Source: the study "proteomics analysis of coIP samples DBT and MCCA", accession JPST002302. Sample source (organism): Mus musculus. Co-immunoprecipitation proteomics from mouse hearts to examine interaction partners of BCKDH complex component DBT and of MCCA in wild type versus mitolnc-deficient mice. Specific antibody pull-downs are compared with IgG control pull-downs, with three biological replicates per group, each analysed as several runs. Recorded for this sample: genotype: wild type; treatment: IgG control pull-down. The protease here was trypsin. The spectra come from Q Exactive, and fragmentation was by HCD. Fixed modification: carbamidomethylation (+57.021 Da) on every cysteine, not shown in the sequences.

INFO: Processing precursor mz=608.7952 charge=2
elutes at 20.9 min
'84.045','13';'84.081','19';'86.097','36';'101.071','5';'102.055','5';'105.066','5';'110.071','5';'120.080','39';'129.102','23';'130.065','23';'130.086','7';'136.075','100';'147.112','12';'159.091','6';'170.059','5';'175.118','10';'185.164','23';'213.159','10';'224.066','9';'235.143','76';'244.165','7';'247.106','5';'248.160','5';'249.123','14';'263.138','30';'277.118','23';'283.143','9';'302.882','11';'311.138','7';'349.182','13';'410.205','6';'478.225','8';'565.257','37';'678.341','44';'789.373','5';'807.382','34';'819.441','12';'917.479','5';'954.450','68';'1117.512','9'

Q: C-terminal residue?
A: Residue: arginine (R).

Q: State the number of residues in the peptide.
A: It has 10 residues.

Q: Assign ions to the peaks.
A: 175.118 y1, 349.182 y3, 478.225 y4, 565.257 y5, 678.341 y6, 807.382 y7, 954.450 y8, 1117.512 y9, 263.138 b2, 410.205 b3, 789.373 y7-H2O, 235.143 a2, 249.123 internal-FE-CO, 277.118 internal-FE, 283.143 internal-YF-CO, 311.138 internal-YF, 84.045 imm. E-H2O, 86.097 imm. L/I, 102.055 imm. E, 120.080 imm. F, 136.075 imm. Y

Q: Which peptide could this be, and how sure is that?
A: VYFEISESSR, high